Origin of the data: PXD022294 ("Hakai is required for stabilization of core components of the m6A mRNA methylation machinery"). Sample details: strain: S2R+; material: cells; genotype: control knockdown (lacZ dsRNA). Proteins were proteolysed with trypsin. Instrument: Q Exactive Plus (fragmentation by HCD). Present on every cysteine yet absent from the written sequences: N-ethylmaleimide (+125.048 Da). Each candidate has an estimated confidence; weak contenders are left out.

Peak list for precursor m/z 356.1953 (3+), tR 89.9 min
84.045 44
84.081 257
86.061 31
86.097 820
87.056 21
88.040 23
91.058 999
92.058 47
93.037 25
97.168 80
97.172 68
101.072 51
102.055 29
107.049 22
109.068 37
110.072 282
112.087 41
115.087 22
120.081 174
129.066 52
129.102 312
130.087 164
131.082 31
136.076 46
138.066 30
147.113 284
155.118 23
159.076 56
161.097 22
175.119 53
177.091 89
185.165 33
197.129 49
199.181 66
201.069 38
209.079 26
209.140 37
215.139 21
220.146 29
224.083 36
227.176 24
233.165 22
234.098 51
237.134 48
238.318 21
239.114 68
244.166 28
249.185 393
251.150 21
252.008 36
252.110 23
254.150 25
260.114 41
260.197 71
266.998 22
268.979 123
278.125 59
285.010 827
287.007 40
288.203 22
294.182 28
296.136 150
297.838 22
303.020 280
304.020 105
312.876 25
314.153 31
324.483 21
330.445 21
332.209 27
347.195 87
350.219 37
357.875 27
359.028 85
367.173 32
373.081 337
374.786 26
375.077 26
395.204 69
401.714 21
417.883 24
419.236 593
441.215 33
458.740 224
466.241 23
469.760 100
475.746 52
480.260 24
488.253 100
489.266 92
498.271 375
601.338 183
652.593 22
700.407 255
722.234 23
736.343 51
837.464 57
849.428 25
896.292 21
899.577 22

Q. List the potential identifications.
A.
  AGTHVLCIK, almost certain, 99%

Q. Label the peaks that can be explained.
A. y1 = 147.113, y2 = 260.197, y3 = 488.253, y4 = 601.338, y5 = 700.407, y6 = 837.464, y6^2+ = 419.236, y7^2+ = 469.760, y8^2+ = 498.271, b2 = 129.066, b4 = 367.173, b5 = 466.241, y1-H2O = 129.102, y1-NH3 = 130.087, y8-H2O^2+ = 489.266, a2 = 101.072, int GTH-H2O = 278.125, int GTH = 296.136, int HVL = 350.219, int GTHV = 395.204, int VLC = 441.215, immonium K-NH3 = 84.081, immonium L/I = 86.097, immonium H = 110.072

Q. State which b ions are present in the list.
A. b2, b4 and b5.